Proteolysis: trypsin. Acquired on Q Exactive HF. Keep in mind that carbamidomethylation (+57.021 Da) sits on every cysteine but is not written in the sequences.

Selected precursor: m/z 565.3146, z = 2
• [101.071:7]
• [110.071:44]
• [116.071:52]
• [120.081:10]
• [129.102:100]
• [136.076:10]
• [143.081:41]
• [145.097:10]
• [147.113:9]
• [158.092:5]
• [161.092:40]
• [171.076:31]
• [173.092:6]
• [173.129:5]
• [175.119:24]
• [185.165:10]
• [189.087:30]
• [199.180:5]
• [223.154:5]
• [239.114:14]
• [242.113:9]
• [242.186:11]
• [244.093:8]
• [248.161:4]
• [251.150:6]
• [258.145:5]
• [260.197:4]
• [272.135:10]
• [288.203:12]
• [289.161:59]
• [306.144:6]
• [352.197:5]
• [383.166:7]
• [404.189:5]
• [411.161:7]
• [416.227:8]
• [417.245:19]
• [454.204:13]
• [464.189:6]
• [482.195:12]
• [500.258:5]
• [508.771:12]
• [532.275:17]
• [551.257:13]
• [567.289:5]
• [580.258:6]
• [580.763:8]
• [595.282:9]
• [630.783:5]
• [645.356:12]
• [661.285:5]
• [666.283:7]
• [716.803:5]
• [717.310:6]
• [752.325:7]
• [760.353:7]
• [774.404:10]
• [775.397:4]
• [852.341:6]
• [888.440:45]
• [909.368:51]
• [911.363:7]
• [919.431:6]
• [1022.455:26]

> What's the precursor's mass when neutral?
The expression (m/z − 1.00728) × 2 evaluates to 1128.615 Da.

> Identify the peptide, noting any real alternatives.
1. LKNELN(+0.98)ELR - 99%

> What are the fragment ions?
158.092 y1-17
175.119 y1
242.186 b2
288.203 y2
417.245 y3
500.258 y8-17^2
508.771 y8^2
532.275 y4
645.356 y5
774.404 y6
888.440 y7

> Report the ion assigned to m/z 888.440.
The peak at m/z 888.440 comes from y7, that is, the last 7 residues (NELNELR), charge 1+.

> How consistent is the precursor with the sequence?
We calculate m/z 565.3142, so the error is +0.7 ppm.

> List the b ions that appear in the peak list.
b2.

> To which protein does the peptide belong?
Unconventional myosin-Va (Myo5a, Q99104), residues 1218 to 1226.